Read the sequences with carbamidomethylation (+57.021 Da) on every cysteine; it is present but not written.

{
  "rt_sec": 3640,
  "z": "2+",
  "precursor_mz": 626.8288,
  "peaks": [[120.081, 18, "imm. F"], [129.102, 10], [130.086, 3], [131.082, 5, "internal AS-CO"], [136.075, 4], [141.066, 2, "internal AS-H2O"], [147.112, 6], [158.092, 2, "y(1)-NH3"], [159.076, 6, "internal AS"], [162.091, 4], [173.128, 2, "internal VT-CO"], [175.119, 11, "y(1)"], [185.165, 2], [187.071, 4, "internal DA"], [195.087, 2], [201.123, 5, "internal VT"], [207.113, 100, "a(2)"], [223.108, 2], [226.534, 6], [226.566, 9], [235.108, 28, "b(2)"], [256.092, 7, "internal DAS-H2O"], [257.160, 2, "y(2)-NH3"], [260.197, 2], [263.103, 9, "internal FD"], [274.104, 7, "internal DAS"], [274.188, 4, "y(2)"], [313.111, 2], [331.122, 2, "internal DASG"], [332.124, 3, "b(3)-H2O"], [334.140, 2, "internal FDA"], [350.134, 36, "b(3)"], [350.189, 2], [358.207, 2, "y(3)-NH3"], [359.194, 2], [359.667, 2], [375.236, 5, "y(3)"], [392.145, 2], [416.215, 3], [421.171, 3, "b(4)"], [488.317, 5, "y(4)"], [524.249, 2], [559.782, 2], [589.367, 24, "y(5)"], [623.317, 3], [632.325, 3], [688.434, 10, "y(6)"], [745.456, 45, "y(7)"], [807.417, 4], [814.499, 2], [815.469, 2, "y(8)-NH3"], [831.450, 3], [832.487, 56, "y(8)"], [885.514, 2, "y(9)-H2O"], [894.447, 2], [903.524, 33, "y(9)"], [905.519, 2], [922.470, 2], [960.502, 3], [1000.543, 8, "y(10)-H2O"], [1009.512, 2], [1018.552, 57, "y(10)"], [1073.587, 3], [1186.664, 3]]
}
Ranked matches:
- SFDASGVTLTVR: 0.99
Monoisotopic mass: 1251.6459 Da; Explained intensity: 84%; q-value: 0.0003; Protein match: Small-conductance mechanosensitive channel (Ferpe_1522, H9UDJ7); Order taken from the database: S1-F2

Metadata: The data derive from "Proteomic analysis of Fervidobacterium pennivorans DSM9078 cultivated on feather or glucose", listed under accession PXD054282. The specimen is from Fervidobacterium pennivorans DSM 9078. Sample details: strain: DSM 9078; genome: CP003260. The proteins had been digested by trypsin. These spectra were measured on Orbitrap Exploris 480.